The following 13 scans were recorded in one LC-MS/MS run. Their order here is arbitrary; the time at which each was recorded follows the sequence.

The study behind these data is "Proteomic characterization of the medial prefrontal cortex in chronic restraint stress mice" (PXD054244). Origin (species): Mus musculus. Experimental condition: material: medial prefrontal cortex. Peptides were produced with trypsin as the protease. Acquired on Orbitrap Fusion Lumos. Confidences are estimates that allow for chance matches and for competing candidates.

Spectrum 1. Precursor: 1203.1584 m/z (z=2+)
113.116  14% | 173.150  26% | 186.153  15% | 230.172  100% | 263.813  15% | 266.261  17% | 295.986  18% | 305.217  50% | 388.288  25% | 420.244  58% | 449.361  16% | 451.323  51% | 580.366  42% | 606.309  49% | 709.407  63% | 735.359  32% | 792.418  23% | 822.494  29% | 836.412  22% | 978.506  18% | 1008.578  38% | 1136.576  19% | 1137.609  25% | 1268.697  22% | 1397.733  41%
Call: (+304.21)-DADETK(+304.21)EWIEEK(+304.21)
Probability: 99%
Peak identities: y1 (451.323) | y2 (580.366) | y3 (709.407) | y4 (822.494) | y5 (1008.578) | y6 (1137.609) | b1 (420.244) | b3 (606.309) | b4 (735.359) | b5 (836.412) | b6 (1268.697) | b7 (1397.733) | b8^2 (792.418) | cleaved tag (305.217)
RT: 40.0 min

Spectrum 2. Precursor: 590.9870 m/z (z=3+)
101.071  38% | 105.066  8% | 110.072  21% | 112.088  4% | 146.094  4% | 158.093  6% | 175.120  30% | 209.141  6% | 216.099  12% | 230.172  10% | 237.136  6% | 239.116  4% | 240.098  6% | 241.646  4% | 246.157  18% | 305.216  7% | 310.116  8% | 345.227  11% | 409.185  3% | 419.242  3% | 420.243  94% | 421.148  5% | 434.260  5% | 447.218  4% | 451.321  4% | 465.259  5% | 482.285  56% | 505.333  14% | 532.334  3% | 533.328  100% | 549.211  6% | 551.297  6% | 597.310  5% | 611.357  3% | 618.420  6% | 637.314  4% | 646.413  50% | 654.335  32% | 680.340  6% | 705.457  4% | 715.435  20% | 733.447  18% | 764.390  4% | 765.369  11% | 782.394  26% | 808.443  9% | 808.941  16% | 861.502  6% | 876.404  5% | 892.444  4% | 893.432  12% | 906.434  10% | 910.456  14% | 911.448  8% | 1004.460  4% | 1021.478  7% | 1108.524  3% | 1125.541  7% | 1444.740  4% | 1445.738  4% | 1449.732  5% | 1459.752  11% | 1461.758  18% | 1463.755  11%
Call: (+304.21)-DILSQQQGDHVAR
Probability: 99%
Peak identities: y1 (175.120) | y2 (246.157) | y3 (345.227) | y4 (482.285) | y4^2 (241.646) | y5 (597.310) | y6 (654.335) | y7 (782.394) | y8 (910.456) | y10 (1125.541) | b1 (420.243) | b2 (533.328) | b3 (646.413) | b4 (733.447) | b5 (861.502) | y1-NH3 (158.093) | y4-NH3 (465.259) | y6-NH3 (637.314) | y7-H2O (764.390) | y7-NH3 (765.369) | y8-H2O (892.444) | y8-NH3 (893.432) | y8-NH3^2 (447.218) | y9-NH3 (1021.478) | y10-NH3 (1108.524) | b4-H2O (715.435) | a2 (505.333) | a3 (618.420) | internal HV-CO (209.141) | internal SQ (216.099) | internal HV (237.136) | internal GDH (310.116) | internal GDHV (409.185) | immonium Q (101.071) | immonium H (110.072) | immonium R-NH3 (112.088) | cleaved tag (305.216)
RT: 24.9 min

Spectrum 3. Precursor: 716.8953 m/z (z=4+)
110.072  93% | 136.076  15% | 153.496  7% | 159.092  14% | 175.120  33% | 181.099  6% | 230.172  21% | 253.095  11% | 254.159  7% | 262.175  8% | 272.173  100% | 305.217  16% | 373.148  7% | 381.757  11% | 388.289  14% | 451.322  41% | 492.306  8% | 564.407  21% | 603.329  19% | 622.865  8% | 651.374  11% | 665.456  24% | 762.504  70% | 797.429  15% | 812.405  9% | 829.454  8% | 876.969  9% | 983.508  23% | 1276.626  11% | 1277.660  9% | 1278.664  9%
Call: (+304.21)-NTEYK(+304.21)GEYWADHPTIK(+304.21)
Probability: 99%
Peak identities: y1 (451.322) | y2 (564.407) | y3 (665.456) | y4 (762.504) | y4^2 (381.757) | b4 (812.405) | b5^2 (622.865) | b6^2 (651.374) | b8^2 (797.429) | b11^2 (983.508) | a2 (492.306) | internal DH (253.095) | immonium H (110.072) | immonium Y (136.076) | immonium W (159.092) | cleaved tag (305.217)
RT: 33.6 min

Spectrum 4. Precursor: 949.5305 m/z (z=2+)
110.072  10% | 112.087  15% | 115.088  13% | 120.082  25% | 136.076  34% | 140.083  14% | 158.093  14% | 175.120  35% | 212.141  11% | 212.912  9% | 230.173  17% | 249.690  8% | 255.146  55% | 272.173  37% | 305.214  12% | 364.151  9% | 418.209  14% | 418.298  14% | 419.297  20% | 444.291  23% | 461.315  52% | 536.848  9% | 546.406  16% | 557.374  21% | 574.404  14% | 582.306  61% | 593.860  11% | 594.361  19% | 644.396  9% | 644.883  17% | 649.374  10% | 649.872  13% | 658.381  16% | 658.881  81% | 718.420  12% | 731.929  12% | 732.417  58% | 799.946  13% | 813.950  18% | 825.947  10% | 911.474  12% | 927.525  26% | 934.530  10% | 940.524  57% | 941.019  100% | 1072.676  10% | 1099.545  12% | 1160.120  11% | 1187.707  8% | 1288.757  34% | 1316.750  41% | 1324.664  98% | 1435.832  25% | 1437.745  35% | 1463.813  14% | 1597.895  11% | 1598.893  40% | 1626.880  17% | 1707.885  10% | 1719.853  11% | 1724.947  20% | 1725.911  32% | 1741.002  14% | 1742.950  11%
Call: (+304.21)-RIPQSTLSEFYPR
Probability: 99%
Peak identities: y1 (175.120) | y2 (272.173) | y4 (582.306) | y7 (911.474) | y9 (1099.545) | y11 (1324.664) | y12 (1437.745) | b1 (461.315) | b2 (574.404) | b8 (1187.707) | b8^2 (594.361) | b9 (1316.750) | b9^2 (658.881) | b10 (1463.813) | b10^2 (732.417) | b11 (1626.880) | b11^2 (813.950) | y1-NH3 (158.093) | y2-NH3 (255.146) | y3-NH3 (418.209) | b2-NH3 (557.374) | b9-H2O^2 (649.872) | a2 (546.406) | a9 (1288.757) | a10 (1435.832) | a11 (1598.893) | parent-H2O^2 (940.524) | parent-NH3^2 (941.019) | internal SEF (364.151) | immonium R-NH3 (112.087) | immonium F (120.082) | immonium Y (136.076) | cleaved tag (305.214)
RT: 38.5 min

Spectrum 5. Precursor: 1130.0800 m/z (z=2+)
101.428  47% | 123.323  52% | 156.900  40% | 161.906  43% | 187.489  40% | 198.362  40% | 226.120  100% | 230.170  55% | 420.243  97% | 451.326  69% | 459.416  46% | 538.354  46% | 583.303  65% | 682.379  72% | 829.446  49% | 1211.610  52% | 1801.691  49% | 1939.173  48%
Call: (+304.21)-DYVFIEFC(+57.02)VEDSK(+304.21)
Probability: 99%
Peak identities: y1 (451.326) | y2 (538.354) | b1 (420.243) | b2 (583.303) | b3 (682.379) | b4 (829.446)
RT: 54.7 min

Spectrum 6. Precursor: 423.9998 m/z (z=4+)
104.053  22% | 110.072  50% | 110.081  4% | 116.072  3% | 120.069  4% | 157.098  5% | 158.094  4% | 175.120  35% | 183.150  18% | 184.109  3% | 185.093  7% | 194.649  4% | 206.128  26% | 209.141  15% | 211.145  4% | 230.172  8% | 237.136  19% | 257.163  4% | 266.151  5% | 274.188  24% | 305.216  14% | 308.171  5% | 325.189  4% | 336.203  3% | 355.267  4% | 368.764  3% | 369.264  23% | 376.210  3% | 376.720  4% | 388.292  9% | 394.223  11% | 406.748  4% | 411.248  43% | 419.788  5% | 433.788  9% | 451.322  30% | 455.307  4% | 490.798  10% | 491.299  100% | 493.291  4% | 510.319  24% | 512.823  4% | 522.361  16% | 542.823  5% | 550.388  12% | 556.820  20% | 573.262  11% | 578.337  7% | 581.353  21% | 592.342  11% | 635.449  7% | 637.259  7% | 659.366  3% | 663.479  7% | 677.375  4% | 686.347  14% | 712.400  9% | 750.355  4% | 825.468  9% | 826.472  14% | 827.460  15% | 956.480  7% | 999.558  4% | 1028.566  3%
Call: (+304.21)-K(+304.21)EDMAVHVR
Probability: 99%
Peak identities: y1 (175.120) | y2 (274.188) | y3 (411.248) | y3^2 (206.128) | y4 (510.319) | y5 (581.353) | y6 (712.400) | b1^2 (369.264) | b2^2 (433.788) | b3^2 (491.299) | b4^2 (556.820) | b5^2 (592.342) | y1-NH3 (158.094) | y2-NH3 (257.163) | y3-NH3 (394.223) | y4-NH3 (493.291) | internal VH-CO (209.141) | internal VH (237.136) | internal AVH (308.171) | internal VHV (336.203) | immonium M (104.053) | immonium H (110.072) | cleaved tag (305.216)
RT: 22.9 min

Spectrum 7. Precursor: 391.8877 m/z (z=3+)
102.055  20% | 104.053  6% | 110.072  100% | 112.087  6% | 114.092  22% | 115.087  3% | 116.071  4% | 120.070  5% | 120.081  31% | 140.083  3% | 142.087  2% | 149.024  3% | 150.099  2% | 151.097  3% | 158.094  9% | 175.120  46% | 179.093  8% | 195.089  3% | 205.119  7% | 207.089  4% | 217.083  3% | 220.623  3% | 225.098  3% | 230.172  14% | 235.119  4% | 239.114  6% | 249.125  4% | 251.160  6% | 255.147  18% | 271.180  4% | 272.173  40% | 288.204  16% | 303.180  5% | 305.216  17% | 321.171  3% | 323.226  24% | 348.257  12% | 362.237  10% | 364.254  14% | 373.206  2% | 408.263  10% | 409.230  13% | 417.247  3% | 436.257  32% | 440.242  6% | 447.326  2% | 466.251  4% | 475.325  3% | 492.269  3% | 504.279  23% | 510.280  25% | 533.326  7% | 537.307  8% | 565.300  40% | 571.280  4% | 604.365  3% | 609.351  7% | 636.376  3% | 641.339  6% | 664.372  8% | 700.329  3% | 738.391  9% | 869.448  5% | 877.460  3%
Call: (+304.21)-MEVTHPR
Probability: 90%
Peak identities: y1 (175.120) | y2 (272.173) | y3 (409.230) | y3^2 (205.119) | y4 (510.280) | y5 (609.351) | y6 (738.391) | b1 (436.257) | b2 (565.300) | b3 (664.372) | y1-NH3 (158.094) | y2-NH3 (255.147) | y4-H2O (492.269) | a1 (408.263) | a2 (537.307) | a3 (636.376) | internal HP (235.119) | internal TH (239.114) | immonium E (102.055) | immonium M (104.053) | immonium H (110.072) | immonium R-NH3 (112.087) | cleaved tag (305.216)
RT: 20.5 min

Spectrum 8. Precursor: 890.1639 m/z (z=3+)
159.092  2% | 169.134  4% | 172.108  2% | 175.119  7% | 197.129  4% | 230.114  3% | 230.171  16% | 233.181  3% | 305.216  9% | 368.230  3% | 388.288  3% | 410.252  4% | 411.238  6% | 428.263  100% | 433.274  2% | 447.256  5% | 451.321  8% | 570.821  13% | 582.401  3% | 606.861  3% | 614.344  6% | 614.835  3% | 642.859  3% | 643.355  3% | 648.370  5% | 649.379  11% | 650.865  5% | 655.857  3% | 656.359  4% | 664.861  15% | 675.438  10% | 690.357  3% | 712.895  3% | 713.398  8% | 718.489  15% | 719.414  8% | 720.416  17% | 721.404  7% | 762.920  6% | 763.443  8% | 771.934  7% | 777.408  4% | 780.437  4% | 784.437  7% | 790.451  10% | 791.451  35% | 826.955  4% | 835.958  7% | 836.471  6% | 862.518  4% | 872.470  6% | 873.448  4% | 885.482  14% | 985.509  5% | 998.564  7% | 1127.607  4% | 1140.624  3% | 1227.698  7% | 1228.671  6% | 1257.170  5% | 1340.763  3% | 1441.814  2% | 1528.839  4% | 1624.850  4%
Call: (+304.21)-K(+304.21)AC(+57.02)GDSTLTQITAGLDPVGR
Probability: 99%
Peak identities: y1 (175.119) | y4 (428.263) | y7 (713.398) | y8 (784.437) | y9 (885.482) | y10 (998.564) | y13 (1340.763) | y15 (1528.839) | b5 (1140.624) | b5^2 (570.821) | b6^2 (614.344) | b7^2 (664.861) | b8 (1441.814) | b8^2 (721.404) | b9^2 (771.934) | b10^2 (835.958) | y4-H2O (410.252) | y4-NH3 (411.238) | b7-H2O^2 (655.857) | b8-NH3^2 (712.895) | b9-H2O^2 (762.920) | b10-H2O^2 (826.955) | internal PV-CO (169.134) | internal PV (197.129) | internal TQ (230.114) | cleaved tag (305.216) | b7-H2O^2 isotope (656.359)
RT: 42.0 min

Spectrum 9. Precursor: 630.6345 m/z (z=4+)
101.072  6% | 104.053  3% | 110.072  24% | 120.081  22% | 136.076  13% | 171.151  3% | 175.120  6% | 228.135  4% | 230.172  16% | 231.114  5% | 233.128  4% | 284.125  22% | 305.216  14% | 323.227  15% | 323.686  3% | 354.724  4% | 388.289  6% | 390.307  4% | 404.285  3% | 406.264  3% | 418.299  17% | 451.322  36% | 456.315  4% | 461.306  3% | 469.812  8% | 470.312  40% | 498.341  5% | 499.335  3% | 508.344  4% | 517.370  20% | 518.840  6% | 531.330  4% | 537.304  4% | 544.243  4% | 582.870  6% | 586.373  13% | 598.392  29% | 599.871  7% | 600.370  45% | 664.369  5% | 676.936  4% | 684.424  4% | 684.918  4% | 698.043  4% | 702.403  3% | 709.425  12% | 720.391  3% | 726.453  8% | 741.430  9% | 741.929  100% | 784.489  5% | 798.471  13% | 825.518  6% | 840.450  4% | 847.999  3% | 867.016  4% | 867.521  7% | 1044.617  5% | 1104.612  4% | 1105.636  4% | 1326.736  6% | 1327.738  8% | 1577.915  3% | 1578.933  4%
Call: (+304.21)-TTK(+304.21)PYPADIVVQFK(+304.21)
Probability: 99%
Peak identities: y1 (451.322) | y2 (598.392) | y3 (726.453) | y4 (825.518) | b1 (406.264) | b3^2 (470.312) | b4^2 (518.840) | b5^2 (600.370) | b7^2 (684.424) | b8^2 (741.929) | b9^2 (798.471) | b10^2 (847.999) | y3-NH3 (709.425) | b3-H2O^2 (461.306) | b9-H2O (1577.915) | internal VQ (228.135) | internal PAD (284.125) | internal PYPAD (544.243) | immonium Q (101.072) | immonium F (120.081) | immonium Y (136.076) | cleaved tag (305.216)
RT: 44.8 min

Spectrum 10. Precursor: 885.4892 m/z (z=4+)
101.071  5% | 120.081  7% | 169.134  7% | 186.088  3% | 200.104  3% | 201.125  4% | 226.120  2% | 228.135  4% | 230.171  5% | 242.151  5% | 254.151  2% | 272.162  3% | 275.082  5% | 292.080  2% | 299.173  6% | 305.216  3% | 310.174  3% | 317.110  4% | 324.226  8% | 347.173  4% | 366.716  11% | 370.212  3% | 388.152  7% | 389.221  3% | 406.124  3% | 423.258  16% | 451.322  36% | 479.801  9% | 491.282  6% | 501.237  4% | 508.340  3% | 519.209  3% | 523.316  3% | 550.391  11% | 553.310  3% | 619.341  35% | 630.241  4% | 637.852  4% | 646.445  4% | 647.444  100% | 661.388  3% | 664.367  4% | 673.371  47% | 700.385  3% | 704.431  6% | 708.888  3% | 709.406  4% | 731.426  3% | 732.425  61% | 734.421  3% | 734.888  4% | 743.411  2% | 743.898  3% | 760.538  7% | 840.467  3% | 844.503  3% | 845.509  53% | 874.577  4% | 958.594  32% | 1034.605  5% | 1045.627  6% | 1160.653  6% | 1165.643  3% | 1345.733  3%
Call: (+304.21)-GEQILLSDNAASLAVQAFLQMC(+57.02)NLPVK(+304.21)
Probability: 99%
Peak identities: y1 (451.322) | y2 (550.391) | y3 (647.444) | y3^2 (324.226) | y5 (874.577) | y6 (1034.605) | y7 (1165.643) | b2 (491.282) | b3 (619.341) | b4 (732.425) | b5 (845.509) | b6 (958.594) | b7 (1045.627) | b8 (1160.653) | b10 (1345.733) | a4 (704.431) | internal NA (186.088) | internal QA (200.104) | internal LS (201.125) | internal VQ (228.135) | internal QI (242.151) | internal ASL-H2O (254.151) | internal ASL (272.162) | internal C(+57.02)N (275.082) | internal MC(+57.02) (292.080) | internal AVQ (299.173) | internal SDN (317.110) | internal QAF (347.173) | internal AVQA (370.212) | internal SDNA (388.152) | internal FLQ (389.221) | internal MC(+57.02)N (406.124) | internal MC(+57.02)NL (519.209) | immonium Q (101.071) | immonium F (120.081) | cleaved tag (305.216)
RT: 61.2 min

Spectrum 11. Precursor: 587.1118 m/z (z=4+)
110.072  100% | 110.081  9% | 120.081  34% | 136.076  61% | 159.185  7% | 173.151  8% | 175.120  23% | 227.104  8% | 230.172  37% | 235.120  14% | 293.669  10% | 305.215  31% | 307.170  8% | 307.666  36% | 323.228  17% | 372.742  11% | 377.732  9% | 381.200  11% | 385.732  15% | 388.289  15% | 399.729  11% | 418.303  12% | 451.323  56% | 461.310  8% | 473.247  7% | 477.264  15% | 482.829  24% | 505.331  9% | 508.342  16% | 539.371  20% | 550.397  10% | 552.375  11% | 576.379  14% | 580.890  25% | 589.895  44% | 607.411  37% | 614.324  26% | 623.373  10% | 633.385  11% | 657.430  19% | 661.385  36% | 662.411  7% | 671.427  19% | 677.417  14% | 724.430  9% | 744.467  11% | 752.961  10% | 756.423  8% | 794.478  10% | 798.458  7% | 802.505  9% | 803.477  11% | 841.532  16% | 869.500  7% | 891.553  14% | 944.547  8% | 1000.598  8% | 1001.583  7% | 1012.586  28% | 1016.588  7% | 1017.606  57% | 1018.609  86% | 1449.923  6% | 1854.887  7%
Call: (+304.21)-K(+304.21)VQLTYYPHGVK(+304.21)
Probability: 99%
Peak identities: y1 (451.323) | y2 (550.397) | y3 (607.411) | y4 (744.467) | y4^2 (372.742) | y5 (841.532) | b3^2 (482.829) | b4^2 (539.371) | b5^2 (589.895) | b6^2 (671.427) | b7^2 (752.961) | b5-H2O^2 (580.890) | immonium H (110.072) | immonium Y (136.076) | cleaved tag (305.215)
RT: 31.3 min

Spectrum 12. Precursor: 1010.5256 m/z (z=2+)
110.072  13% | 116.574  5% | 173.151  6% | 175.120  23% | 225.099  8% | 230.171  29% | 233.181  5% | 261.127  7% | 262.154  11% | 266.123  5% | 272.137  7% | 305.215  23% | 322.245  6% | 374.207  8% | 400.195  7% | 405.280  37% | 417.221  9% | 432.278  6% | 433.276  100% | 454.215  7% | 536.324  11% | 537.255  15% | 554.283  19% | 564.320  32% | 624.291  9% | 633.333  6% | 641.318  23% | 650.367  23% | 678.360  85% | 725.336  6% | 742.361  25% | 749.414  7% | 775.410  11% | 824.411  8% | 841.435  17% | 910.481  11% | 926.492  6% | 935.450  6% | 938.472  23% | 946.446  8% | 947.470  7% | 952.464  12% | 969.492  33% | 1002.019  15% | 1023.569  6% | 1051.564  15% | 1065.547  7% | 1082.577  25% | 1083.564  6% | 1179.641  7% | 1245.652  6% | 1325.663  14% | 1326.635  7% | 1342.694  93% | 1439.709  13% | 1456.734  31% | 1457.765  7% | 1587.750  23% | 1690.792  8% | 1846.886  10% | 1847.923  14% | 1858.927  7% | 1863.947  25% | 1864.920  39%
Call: (+304.21)-QMNPYIQVTSHQNR
Probability: 99%
Peak identities: y1 (175.120) | y3 (417.221) | y4 (554.283) | y5 (641.318) | y6 (742.361) | y7 (841.435) | y8 (969.492) | y9 (1082.577) | y10 (1245.652) | y11 (1342.694) | y12 (1456.734) | b1 (433.276) | b2 (564.320) | b3 (678.360) | b4 (775.410) | b5 (938.472) | b6 (1051.564) | b7 (1179.641) | y2-NH3 (272.137) | y3-NH3 (400.195) | y4-NH3 (537.255) | y5-NH3 (624.291) | y6-NH3 (725.336) | y7-NH3 (824.411) | y8-NH3 (952.464) | y9-NH3 (1065.547) | y11-NH3 (1325.663) | y12-NH3 (1439.709) | a1 (405.280) | a2 (536.324) | a3 (650.367) | a5 (910.481) | a6 (1023.569) | parent-NH3^2 (1002.019) | internal SH (225.099) | internal PY (261.127) | internal PYI (374.207) | immonium H (110.072) | cleaved tag (305.215)
RT: 28.5 min

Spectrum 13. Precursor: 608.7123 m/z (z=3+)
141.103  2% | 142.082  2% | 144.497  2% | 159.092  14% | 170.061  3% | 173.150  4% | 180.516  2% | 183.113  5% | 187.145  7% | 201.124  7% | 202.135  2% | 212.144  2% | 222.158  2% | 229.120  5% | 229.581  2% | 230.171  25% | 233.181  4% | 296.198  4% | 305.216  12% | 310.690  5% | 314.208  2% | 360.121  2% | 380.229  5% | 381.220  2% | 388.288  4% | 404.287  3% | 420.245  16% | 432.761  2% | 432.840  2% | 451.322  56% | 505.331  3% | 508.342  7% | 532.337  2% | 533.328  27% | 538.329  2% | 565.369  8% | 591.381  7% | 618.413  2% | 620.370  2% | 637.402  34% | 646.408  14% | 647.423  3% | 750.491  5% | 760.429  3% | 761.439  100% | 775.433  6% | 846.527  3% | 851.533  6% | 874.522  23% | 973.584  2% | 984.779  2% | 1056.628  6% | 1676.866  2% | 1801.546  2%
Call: (+304.21)-DLIDLVTLWK(+304.21)
Probability: 99%
Peak identities: y1 (451.322) | y2 (637.402) | y3 (750.491) | y4 (851.533) | b1 (420.245) | b2 (533.328) | b3 (646.408) | b4 (761.439) | b5 (874.522) | b6 (973.584) | y2-NH3 (620.370) | y2-NH3^2 (310.690) | b7-H2O (1056.628) | a2 (505.331) | a3 (618.413) | a5 (846.527) | internal VT-H2O (183.113) | internal VT (201.124) | internal ID (229.120) | internal LVT-H2O (296.198) | internal LVT (314.208) | immonium W (159.092) | cleaved tag (305.216)
RT: 60.4 min